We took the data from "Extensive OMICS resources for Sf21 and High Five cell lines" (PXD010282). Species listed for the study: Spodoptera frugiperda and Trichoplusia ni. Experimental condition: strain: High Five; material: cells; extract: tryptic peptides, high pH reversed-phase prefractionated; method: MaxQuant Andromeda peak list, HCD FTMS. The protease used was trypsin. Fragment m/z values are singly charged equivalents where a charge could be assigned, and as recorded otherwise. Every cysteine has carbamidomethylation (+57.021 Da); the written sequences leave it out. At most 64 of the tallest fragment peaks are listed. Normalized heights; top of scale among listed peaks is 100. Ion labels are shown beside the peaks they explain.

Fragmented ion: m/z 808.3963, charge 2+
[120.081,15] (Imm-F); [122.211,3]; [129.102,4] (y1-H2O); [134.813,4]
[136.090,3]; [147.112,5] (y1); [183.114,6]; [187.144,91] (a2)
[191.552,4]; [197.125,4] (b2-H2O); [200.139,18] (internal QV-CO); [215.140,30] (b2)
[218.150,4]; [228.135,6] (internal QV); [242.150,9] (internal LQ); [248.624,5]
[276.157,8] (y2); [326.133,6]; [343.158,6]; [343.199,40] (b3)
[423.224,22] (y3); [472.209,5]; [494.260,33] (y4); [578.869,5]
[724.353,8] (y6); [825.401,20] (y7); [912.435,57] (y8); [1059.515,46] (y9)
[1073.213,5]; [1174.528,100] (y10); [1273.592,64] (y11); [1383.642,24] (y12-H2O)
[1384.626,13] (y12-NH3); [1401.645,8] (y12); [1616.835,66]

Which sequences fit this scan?
TLQVDFSTTEAFEK (0.99)